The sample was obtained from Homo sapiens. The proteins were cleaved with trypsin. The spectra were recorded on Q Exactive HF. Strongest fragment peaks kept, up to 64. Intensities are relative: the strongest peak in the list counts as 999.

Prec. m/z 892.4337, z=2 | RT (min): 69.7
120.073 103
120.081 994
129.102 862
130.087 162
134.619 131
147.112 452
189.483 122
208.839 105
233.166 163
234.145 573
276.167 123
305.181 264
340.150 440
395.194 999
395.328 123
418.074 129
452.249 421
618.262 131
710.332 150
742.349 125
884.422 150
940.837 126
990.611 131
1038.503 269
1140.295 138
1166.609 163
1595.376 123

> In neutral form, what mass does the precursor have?
First m/z − 1.00728, then × 2: 1782.853 Da.

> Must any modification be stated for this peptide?
Yes. Mods: cyclisation to pyroglutamate on the N-terminus.

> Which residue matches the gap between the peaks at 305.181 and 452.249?
For a gap of 147.068, the match is phenylalanine (F), with residue mass 147.068.

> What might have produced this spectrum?
(-17.03)-QLDMFKTNLEEFASK, 99%

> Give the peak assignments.
147.112	y1
234.145	y2
305.181	y3
452.249	y4
710.332	y6
1038.503	y9
1166.609	y10
340.150	b3
618.262	b5
129.102	y1-H2O
130.087	y1-NH3
120.081	imm. F

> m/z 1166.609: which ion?
The signal at m/z 1166.609 corresponds to y10, namely the last 10 residues (KTNLEEFASK), charge 1+.

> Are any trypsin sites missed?
1; cleavage was missed after K6.